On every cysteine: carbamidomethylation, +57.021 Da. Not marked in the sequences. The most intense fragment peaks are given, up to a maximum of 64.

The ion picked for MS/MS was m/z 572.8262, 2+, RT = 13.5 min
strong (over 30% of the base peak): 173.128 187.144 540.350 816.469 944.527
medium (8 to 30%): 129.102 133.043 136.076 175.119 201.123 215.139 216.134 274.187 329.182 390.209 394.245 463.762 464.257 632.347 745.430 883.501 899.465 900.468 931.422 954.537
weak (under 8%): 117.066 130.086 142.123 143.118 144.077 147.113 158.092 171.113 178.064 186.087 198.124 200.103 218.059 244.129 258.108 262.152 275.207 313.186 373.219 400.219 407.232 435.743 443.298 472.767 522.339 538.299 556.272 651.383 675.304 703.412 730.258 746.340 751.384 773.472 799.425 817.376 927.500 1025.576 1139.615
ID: TVQALK[+114.0429]QSR
Assignment confidence: 99%
Alternative assignments: none found
Theoretical neutral mass: 1143.6360 Da | Precursor error: +1.6 ppm | Share of listed intensity explained: 42% | Protein: Ubiquitin carboxyl-terminal hydrolase 14 (A0A0F7SP68) | Location: 512-520 | Measured neutral mass: 1143.638 Da | Residues whose order the peaks leave open: T1-V2
Ions assigned:
a(2) 173.128
y(7) 944.527
y(6) 816.469
y(7)-H2O 2+ 463.762
y(4) 632.347
b(2) 201.123
y(5) 745.430
y(7)-NH3 2+ 464.257
y(1) 175.119
b(7) 883.501
y(3) 390.209
b(3) 329.182
y(7)-NH3 927.500
y(2) 262.152
b(4) 400.219
y(8)-H2O 1025.576
int QAL 313.186
int QA 200.103
y(1)-NH3 158.092
y(7) 2+ 472.767
y(5) 2+ 373.219
Further peaks fit a co-eluting peptide: TLSSTSNAASQQPPAKK (3+, m/z 572.64): y(1) 147.113, b(2) 215.139, y(2) 275.207, y(4) 443.298, y(5) 540.350, y(9) 954.537, y(11) 1139.615

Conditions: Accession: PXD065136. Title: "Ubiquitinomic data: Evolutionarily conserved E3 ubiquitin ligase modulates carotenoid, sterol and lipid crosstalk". Organism: Phaffia rhodozyma. Cleaved with trypsin. Instrument = Q Exactive HF-X; fragmentation = HCD.